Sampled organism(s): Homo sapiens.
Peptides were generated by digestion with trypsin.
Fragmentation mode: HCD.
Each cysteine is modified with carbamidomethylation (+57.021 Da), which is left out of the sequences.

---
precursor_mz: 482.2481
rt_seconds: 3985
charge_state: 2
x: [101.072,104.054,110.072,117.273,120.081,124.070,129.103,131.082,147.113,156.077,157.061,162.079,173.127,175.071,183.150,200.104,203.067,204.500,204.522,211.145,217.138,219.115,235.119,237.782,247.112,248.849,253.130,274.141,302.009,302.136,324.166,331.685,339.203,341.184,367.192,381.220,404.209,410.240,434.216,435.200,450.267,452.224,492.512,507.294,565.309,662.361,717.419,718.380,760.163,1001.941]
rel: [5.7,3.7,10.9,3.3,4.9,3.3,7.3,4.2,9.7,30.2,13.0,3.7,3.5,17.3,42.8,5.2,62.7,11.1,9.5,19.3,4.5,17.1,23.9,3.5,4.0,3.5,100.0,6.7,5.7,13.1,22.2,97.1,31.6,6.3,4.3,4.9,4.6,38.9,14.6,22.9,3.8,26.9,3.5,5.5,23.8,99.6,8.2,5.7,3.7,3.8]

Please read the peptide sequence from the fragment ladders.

With m/z 482.2481 and charge 2+, the precursor has a neutral mass of 962.482 Da.

y series, reading in from the C-terminus, initial value water plus a proton (19.018):
y1 156.077: +137.059 = H
y2 253.130: +97.053 = P
y3 324.166: +71.036 = A
y4 452.224: +128.058 = Q
y5 565.309: +113.085 = L/I
y6 662.361: +97.052 = P
Subtracting the last y ion from MH+: 301.13 = a stretch that the mass alone does not identify

From a start of one proton (1.007), the b ions read from the N-terminal end:
b2 203.067: +202.060 = a gap consistent with A + M, or D + S
b3 302.136: +99.069 = V

From these steps alone: <202.060>VPLQAPH. Leu and Ile weigh the same, so both are written L.

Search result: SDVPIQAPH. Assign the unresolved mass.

SD accounts for the 202.060 gap (calc. 202.059).
The whole peptide comes to 962.482 Da, against 962.482 measured.

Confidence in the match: secure
Peak annotations: y2 253.13 | y6 662.36 | y6 2+ 331.69 | b2 203.07 | internal PI-CO 183.15 | internal PIQA 410.24 | internal PIQ 339.20 | y1 156.08 | y4 452.22 | y2-H2O 235.12 | y5 565.31 | y4-NH3 435.20 | y3 324.17 | internal PI 211.15 | a2 175.07 | y4-H2O 434.22 | b3 302.14 | imm H 110.07 | a3 274.14 | imm Q 101.07 | internal PIQAP 507.29 | internal QA 200.10 | y7 2+ 381.22